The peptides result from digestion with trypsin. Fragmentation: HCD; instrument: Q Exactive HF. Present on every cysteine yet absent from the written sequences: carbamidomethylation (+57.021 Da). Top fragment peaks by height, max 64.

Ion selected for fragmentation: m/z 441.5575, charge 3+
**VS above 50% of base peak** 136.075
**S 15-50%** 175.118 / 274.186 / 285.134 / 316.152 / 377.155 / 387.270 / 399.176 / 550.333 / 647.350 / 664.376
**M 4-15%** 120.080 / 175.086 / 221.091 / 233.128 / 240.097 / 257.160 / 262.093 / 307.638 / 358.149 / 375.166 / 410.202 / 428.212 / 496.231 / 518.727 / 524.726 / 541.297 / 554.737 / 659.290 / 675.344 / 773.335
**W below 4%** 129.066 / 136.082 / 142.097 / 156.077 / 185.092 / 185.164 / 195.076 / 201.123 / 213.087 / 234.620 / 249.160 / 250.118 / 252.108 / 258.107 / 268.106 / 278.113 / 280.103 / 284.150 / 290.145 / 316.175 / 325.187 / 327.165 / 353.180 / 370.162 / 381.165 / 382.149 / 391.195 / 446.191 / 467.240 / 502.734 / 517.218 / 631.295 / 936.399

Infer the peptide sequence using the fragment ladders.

The 3+ precursor ion, m/z 441.5575, has neutral mass 1321.651 Da.

y series, C-terminal end first, starting from the mass of water plus a proton (19.018):
y1 175.118: +156.100 = R
y2 274.186: +99.068 = V
y3 387.270: +113.084 = L/I
y4 550.333: +163.063 = Y
y5 664.376: +114.043 = N
Intact peptide (MH+) less the final y ion: 658.28 = a gap of unknown composition

From the N-terminus, the b series, with one proton (1.007) as its origin:
b2 285.134: +284.127 = tentatively F + H, order unknown
b3 399.176: +114.042 = N
b4 496.231: +97.055 = P
b5 659.290: +163.059 = Y
b6 773.335: +114.045 = N
b7 936.399: +163.064 = Y
Difference between MH+ less water and the last b ion: 368.25 = a gap of unknown composition

So far the sequence reads <284.127>NPYNYLVR, with masses in place of the unread parts. Mass does not tell L from I, so L stands for either.

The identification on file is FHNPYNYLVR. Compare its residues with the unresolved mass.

FH accounts for the 284.127 gap (calc. 284.127).
The whole peptide comes to 1321.657 Da, against 1321.651 measured.

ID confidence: 99%
Ions assigned: Imm-Y = 136.075; y5 = 664.376; y2 = 274.186; b3 = 399.176; y4 = 550.333; y3 = 387.270; y1 = 175.118; b2 = 285.134; y5-17 = 647.350; b4 = 496.231; Imm-F = 120.080; y2-17 = 257.160; b6 = 773.335; internal-NPY = 375.166; b5 = 659.290; internal-YN-28 = 250.118; internal-YN = 278.113; b3-17 = 382.149; a5 = 631.295; internal-HN = 252.108; b7 = 936.399; internal-NYL = 391.195; b3-18 = 381.165